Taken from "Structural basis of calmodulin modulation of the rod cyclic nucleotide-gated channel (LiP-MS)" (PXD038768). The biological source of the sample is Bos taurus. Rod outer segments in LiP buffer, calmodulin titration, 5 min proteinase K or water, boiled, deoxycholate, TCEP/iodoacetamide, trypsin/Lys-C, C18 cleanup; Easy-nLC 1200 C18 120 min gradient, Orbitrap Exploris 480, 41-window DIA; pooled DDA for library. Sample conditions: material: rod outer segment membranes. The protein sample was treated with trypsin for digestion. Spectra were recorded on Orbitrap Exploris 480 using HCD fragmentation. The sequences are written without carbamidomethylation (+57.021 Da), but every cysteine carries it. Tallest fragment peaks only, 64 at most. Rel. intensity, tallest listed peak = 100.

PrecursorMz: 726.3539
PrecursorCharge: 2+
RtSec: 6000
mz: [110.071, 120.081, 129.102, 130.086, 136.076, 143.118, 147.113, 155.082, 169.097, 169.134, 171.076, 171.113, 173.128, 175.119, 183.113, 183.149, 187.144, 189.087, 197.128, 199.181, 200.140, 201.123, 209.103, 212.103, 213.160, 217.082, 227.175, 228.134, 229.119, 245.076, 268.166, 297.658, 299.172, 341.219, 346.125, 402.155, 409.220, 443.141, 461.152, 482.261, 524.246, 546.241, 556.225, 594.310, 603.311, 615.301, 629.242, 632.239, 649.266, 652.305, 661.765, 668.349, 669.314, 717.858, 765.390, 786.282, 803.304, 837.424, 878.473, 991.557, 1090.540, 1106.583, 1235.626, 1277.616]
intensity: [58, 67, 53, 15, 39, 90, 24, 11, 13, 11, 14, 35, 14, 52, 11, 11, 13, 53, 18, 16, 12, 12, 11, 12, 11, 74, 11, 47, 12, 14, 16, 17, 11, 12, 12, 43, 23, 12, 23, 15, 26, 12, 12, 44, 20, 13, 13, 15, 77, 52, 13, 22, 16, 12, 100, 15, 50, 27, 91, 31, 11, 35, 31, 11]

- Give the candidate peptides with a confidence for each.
  SEEDLLLQDFSR
Est. probability: 99%
Competing matches: none close

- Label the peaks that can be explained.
  Imm-F 120.081; y1 175.119; a2 189.087; internal LL-CO 199.181; internal DL-CO 201.123; b2 217.082; internal LL 227.175; internal DL 229.119; internal ED 245.076; b3 346.125; y3 409.220; b4-H2O 443.141; b4 461.152; y4 524.246; b5-H2O 556.225; y5 652.305; b6-H2O 669.314; y6 765.390; y7 878.473; y8 991.557; y9 1106.583; y10 1235.626

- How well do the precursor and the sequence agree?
  Using the theoretical m/z of 726.3543, one obtains an error of -0.5 ppm.

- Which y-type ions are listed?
  y1, y3, y4, y5, y6, y7, y8, y9 and y10.

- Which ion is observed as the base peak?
  m/z 765.390: y6, the last 6 residues (LQDFSR), charge 1+.

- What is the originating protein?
  Translocon-associated protein subunit gamma (SSR3, Q3SZ87), residues 11 to 22.